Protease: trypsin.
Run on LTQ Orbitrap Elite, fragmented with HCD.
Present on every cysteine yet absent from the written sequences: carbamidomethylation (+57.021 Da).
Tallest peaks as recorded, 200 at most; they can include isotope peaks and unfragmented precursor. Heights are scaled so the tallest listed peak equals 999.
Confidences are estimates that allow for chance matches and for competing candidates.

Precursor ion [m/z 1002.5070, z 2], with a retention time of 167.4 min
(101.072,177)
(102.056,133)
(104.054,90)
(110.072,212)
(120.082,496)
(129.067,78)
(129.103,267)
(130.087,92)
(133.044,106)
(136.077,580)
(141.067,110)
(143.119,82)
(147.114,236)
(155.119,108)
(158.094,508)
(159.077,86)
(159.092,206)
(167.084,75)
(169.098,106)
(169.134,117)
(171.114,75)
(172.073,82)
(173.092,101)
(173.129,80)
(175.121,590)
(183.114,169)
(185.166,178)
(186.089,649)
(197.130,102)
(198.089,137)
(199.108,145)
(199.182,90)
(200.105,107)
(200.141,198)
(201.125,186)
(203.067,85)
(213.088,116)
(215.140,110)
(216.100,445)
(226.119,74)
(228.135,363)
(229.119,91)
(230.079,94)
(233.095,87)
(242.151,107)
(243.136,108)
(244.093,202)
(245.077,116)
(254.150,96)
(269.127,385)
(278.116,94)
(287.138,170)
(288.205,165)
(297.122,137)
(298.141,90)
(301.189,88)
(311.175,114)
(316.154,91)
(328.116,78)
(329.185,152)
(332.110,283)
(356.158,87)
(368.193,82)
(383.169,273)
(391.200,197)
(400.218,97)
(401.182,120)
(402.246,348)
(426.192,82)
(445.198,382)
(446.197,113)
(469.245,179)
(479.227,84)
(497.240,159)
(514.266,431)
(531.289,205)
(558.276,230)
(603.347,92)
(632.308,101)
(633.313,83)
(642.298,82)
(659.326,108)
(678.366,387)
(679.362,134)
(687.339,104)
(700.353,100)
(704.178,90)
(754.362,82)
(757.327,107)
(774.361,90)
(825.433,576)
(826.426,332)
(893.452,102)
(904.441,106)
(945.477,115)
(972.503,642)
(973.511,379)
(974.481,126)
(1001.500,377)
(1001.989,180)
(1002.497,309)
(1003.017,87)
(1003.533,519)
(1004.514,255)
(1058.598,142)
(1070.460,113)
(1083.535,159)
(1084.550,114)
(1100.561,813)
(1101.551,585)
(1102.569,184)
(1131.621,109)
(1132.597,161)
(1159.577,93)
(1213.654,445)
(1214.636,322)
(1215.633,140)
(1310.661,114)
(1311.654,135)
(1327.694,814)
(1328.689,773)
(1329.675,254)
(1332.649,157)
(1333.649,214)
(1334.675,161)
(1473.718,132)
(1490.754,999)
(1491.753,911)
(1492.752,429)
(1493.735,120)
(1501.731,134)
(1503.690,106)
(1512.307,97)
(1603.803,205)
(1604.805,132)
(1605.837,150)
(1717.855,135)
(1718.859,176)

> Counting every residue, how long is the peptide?
16 residues in total.

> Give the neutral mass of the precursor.
Take the m/z, subtract 1.00728, multiply what remains by 2, and you get 2002.999 Da.

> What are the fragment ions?
y11 (1490.754), y11 13C (1491.753), y10 (1327.694), y8 (1100.561), y10 13C (1328.689), b2 (186.089), y7 (972.503), y1 (175.121), immonium Y (136.077), y6 (825.433), a2 (158.094), immonium F (120.082), internal TN (216.100), y9 (1213.654), b5 (514.266), y11 13C2 (1492.752), y5 (678.366), b3-H2O (269.127), y7 13C (973.511), internal NL (228.135), y3 (402.246), b4-H2O (383.169), y4 (531.289), internal EN (244.093), internal NL-CO (200.141), internal NLY (391.200), immonium Q (101.072), y13 13C (1718.859), b3 (287.138), y2 (288.205), y8-NH3 (1083.535), b5-NH3 (497.240), internal TNL (329.185), internal TN-H2O (198.089), y13 (1717.855), y10-NH3 13C (1311.654), immonium E (102.056), b12 (1473.718), b4 (401.182), y15^2 (945.477), y10-NH3 (1310.661), internal TNL-H2O (311.175), b6-H2O (659.326), internal LQ (242.151), internal AT (173.092), internal YN (278.116), b7-NH3 (774.361)

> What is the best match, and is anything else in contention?
* NATNLYNLQFFFENIR (prob. 0.99)

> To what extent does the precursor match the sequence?
Calculation gives m/z 1002.5023, hence an error of +4.7 ppm.

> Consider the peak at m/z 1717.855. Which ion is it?
The identity of the m/z 1717.855 peak is y13: the last 13 residues (NLYNLQFFFENIR), charge 1+.

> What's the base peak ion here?
The signal at m/z 1490.754 is annotated y11: the last 11 residues (YNLQFFFENIR), charge 1+.

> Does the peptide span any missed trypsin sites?
No missed cleavages.